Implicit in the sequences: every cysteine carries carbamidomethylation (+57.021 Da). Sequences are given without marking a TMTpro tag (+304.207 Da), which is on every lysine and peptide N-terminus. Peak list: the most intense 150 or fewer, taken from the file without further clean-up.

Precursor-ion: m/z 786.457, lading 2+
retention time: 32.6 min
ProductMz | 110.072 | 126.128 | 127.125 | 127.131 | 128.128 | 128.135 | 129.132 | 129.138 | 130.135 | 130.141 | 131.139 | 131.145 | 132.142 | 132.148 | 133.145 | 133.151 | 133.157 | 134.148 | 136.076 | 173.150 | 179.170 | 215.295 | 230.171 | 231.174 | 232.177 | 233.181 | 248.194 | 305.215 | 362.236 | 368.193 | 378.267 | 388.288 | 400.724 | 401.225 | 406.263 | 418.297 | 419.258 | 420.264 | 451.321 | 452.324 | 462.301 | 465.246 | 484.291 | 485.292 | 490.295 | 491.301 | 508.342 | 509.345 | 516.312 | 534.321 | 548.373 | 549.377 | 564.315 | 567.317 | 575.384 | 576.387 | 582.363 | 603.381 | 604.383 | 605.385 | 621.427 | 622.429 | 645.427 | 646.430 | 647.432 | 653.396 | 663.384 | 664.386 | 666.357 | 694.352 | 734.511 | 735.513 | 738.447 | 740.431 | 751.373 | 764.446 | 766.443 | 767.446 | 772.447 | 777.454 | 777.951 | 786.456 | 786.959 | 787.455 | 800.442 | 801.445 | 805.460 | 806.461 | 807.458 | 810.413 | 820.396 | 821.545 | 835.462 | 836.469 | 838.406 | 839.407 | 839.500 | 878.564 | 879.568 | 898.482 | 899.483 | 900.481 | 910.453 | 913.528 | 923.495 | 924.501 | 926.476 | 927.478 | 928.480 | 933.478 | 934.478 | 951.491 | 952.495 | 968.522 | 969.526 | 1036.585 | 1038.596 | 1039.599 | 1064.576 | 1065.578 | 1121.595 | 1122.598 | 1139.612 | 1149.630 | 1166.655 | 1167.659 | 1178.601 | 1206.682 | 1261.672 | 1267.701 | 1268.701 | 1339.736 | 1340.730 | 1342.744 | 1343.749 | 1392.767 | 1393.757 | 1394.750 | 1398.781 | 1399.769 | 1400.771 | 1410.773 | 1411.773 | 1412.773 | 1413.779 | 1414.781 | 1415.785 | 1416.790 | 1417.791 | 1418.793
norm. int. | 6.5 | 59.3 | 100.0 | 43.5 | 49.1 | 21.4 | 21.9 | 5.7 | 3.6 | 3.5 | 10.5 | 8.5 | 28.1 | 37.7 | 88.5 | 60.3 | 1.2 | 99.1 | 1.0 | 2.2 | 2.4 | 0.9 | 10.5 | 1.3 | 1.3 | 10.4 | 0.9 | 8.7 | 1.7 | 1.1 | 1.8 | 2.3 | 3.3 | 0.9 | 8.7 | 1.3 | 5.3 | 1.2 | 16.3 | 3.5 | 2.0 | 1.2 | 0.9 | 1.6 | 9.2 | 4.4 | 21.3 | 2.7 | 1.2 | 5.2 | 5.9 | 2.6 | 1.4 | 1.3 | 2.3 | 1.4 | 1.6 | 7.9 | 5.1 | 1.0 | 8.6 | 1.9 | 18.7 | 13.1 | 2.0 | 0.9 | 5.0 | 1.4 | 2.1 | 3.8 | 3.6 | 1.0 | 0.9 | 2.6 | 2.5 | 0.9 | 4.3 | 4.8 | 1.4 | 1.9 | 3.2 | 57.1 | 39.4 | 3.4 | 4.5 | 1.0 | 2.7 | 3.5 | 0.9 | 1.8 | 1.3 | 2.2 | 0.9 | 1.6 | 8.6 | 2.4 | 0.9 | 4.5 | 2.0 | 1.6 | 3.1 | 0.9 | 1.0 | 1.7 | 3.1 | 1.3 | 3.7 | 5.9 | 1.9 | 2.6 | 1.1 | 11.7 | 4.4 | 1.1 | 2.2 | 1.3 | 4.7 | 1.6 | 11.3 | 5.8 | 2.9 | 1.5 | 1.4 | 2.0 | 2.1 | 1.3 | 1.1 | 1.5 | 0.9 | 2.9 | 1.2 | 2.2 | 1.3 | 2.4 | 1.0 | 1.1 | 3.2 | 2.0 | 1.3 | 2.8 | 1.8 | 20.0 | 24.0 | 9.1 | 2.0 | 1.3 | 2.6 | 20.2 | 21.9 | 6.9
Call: TQCGSLIGK
Certainty: 99%
PTMs: only the fixed ones
Cleavages seen: 8 of 8
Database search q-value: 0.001
Source protein: Poly(rC)-binding protein 1 (PCBP1, Q15365)
Location: 107-115
Organism: Homo sapiens
Peptide ends: one end was not made by the enzyme
Stretches of unproven order: none
Peak assignments:
| m/z | ion |
|---|---|
| 451.321 | y1 |
| 508.342 | y2 |
| 621.427 | y3 |
| 734.511 | y4 |
| 821.545 | y5 |
| 878.564 | y6 |
| 1038.596 | y7 |
| 1166.655 | y8 |
| 406.263 | b1 |
| 534.321 | b2 |
| 694.352 | b3 |
| 751.373 | b4 |
| 838.406 | b5 |
| 951.491 | b6 |
| 1064.576 | b7 |
| 1121.595 | b8 |
| 1149.630 | y8-NH3 |
| 516.312 | b2-H2O |
| 820.396 | b5-H2O |
| 933.478 | b6-H2O |
| 378.267 | a1 |
| 666.357 | a3 |
| 810.413 | a5 |
| 923.495 | a6 |
| 1036.585 | a7 |
| 777.454 | precursor-H2O^2+ |
| 777.951 | precursor-NH3^2+ |
| 786.456 | precursor^2+ |
| 305.215 | cleaved tag |
| 126.128 | tag reporter |
| 127.125 | tag reporter |
| 127.131 | tag reporter |
| 128.128 | tag reporter |
| 128.135 | tag reporter |
| 129.132 | tag reporter |
| 129.138 | tag reporter |
| 130.135 | tag reporter |
| 130.141 | tag reporter |
| 131.139 | tag reporter |
| 131.145 | tag reporter |
| 132.142 | tag reporter |
| 132.148 | tag reporter |
| 133.145 | tag reporter |
| 133.151 | tag reporter |
| 133.157 | tag reporter |
| 134.148 | tag reporter |
| 452.324 | y1 M+1 |
| 509.345 | y2 M+1 |
| 622.429 | y3 M+1 |
| 735.513 | y4 M+1 |
| 786.959 | precursor^2+ M+1 |
| 787.455 | precursor^2+ M+2 |
| 839.407 | b5 M+1 |
| 879.568 | y6 M+1 |
| 924.501 | a6 M+1 |
| 934.478 | b6-H2O M+1 |
| 952.495 | b6 M+1 |
| 1039.599 | y7 M+1 |
| 1065.578 | b7 M+1 |
| 1122.598 | b8 M+1 |
| 1167.659 | y8 M+1 |

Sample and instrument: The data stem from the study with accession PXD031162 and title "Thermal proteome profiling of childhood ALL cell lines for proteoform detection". Sample origin: Homo sapiens. Sample conditions: material: cells; health: childhood B cell precursor acute lymphoblastic leukemia; extract: soluble protein after heat treatment; fraction: 57. The peptides result from digestion with trypsin. For these measurements the instrument was Q Exactive HF and fragmentation was done by HCD.